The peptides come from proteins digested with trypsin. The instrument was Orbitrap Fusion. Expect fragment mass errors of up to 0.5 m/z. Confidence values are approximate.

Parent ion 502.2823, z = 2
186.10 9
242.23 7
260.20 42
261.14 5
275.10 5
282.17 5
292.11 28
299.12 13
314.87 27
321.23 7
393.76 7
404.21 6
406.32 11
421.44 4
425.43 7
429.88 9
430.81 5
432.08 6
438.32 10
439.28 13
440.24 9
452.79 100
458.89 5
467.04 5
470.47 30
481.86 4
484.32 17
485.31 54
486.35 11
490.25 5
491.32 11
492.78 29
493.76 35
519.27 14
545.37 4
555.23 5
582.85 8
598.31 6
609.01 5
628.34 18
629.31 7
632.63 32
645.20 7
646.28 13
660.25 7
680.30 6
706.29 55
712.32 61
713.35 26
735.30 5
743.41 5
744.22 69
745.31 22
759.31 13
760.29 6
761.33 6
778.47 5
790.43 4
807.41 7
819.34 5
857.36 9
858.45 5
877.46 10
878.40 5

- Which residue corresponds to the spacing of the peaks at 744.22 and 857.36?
  Between the peaks lies a gap of 113.14, matching leucine or isoleucine (L/I), for which the residue mass is 113.08.

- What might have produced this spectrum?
  1. YQNIPQIK [99%]

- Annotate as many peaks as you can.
  * 260.20 = y2
* 485.31 = y4
* 712.32 = y6
* 292.11 = b2
* 519.27 = b4
* 744.22 = b6
* 857.36 = b7
* 242.23 = y2-H2O
* 275.10 = b2-NH3
* 493.76 = precursor-H2O(2+)
* 486.35 = y4 M+1
* 713.35 = y6 M+1
* 745.31 = b6 M+1
* 858.45 = b7 M+1

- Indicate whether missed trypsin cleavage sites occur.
  None were missed.